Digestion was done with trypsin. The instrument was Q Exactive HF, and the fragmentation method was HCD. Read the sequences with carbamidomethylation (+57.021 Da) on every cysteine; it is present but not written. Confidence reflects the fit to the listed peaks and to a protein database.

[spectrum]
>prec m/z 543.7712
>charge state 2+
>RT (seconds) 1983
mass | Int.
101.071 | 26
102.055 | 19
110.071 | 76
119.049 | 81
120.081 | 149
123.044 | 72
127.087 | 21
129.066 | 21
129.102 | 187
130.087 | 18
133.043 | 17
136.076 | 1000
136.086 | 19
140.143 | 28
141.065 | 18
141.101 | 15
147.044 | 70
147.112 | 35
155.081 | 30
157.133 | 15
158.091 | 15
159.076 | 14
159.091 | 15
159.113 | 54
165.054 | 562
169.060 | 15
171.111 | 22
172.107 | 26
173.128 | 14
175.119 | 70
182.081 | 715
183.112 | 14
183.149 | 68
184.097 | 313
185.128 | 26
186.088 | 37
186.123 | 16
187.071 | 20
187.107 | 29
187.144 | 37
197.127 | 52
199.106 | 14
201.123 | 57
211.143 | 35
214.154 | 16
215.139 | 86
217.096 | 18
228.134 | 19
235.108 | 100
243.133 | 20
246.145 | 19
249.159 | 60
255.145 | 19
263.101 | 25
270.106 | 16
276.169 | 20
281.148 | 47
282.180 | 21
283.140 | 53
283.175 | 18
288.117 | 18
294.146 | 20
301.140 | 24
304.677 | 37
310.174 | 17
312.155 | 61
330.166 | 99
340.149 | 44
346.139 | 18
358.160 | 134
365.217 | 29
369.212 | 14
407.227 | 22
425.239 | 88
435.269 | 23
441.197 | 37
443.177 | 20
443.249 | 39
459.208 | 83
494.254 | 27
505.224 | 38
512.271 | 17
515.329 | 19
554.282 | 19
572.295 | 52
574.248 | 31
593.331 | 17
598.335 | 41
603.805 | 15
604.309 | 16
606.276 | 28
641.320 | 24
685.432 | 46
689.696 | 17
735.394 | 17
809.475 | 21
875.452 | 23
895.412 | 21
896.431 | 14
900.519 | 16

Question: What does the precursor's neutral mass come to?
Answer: Neutral mass: 1085.528 Da; formula: (m/z − 1.00728) × 2.

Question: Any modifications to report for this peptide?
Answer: Yes. Reportable: succinylation on K3.

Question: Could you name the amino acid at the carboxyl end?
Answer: Tyrosine, symbol Y.

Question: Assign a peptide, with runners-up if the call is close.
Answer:
1. LTK(+100.02)EFSVY 90%

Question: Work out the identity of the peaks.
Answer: y1 182.081, y2 281.148, b2 215.139, b3 443.249, b4 572.295, b2-H2O 197.127, b3-H2O 425.239, b4-H2O 554.282, a2 187.144, internal TK(+100.02)E-H2O 441.197, internal TK(+100.02)E 459.208, internal TK(+100.02)EF 606.276, imm E 102.055, imm F 120.081, imm Y 136.076

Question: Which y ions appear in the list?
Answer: y1 and y2.

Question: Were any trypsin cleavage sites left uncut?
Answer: No missed sites.

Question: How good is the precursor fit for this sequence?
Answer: The error is -0.2 ppm relative to the theoretical m/z of 543.7713.